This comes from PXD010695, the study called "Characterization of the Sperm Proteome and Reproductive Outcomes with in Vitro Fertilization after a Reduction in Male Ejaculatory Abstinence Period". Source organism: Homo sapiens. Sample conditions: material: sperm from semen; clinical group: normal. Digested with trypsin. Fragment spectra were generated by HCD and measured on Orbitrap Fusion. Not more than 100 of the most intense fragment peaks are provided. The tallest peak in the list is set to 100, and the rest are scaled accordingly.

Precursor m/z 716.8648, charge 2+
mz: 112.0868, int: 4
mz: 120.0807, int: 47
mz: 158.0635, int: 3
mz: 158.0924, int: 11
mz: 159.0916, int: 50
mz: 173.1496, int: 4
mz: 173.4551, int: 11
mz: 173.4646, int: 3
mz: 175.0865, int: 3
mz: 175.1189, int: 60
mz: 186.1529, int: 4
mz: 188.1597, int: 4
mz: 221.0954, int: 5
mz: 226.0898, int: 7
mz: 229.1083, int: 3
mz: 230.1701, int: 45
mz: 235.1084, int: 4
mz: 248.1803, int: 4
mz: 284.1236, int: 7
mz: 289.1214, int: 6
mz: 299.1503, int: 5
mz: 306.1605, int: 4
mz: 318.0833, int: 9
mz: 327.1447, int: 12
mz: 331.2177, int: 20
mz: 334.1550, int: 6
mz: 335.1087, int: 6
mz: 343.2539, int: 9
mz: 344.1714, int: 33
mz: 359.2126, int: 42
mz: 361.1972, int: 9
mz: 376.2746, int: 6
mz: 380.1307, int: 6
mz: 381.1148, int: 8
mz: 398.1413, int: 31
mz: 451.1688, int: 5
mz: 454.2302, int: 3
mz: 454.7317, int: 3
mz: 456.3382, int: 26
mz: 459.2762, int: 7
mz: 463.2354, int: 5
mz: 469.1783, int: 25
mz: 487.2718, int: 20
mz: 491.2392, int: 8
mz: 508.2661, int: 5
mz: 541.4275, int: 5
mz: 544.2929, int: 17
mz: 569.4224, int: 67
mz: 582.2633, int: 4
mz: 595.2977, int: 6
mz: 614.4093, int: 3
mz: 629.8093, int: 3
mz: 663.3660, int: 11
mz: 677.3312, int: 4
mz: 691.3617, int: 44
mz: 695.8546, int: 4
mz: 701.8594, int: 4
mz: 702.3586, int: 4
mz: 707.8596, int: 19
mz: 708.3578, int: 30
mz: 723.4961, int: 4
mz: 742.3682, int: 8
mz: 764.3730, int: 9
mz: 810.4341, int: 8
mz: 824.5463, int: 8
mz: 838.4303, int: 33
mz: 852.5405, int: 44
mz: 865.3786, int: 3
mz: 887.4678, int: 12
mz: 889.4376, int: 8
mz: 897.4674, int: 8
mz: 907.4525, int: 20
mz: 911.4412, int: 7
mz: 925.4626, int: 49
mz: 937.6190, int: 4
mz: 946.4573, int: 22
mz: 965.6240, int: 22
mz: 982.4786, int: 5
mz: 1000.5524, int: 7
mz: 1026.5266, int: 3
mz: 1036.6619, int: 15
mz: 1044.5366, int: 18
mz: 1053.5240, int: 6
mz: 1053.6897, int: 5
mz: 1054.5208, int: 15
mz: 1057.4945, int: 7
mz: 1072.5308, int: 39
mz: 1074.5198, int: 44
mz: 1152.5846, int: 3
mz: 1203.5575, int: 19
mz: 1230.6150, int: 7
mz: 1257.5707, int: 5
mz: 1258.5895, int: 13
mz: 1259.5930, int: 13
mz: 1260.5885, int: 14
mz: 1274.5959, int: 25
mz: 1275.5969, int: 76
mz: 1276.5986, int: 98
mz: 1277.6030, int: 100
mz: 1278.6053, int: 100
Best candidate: (tmt)-EQGFFSFWR
Confidence in the match: 99%
PTMs: a TMT 6/10/11-plex tag on the N-terminus; Monoisotopic mass: 1431.7138 Da; Explained intensity: 44%; Bond coverage: 8 of 8; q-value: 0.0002; Measured neutral mass: 1431.715 Da; Order taken from the database: none
Marked peaks:
| m/z | ion |
|---|---|
| 112.0868 | Imm-R-NH3 |
| 120.0807 | Imm-F |
| 158.0924 | y1-NH3 |
| 159.0916 | Imm-W |
| 175.1189 | y1 |
| 230.1701 | cleaved tag |
| 331.2177 | a1 |
| 344.1714 | y2-NH3 |
| 359.2126 | b1 |
| 361.1972 | y2 |
| 459.2762 | a2 |
| 487.2718 | b2 |
| 491.2392 | y3-NH3 |
| 508.2661 | y3 |
| 544.2929 | b3 |
| 595.2977 | y4 |
| 663.3660 | a4 |
| 691.3617 | b4 |
| 707.8596 | precursor-H2O²⁺ |
| 708.3578 | precursor-NH3²⁺ |
| 742.3682 | y5 |
| 810.4341 | a5 |
| 838.4303 | b5 |
| 889.4376 | y6 |
| 897.4674 | a6 |
| 907.4525 | b6-H2O |
| 925.4626 | b6 |
| 946.4573 | y7 |
| 1044.5366 | a7 |
| 1054.5208 | b7-H2O |
| 1057.4945 | y8-NH3 |
| 1072.5308 | b7 |
| 1074.5198 | y8 |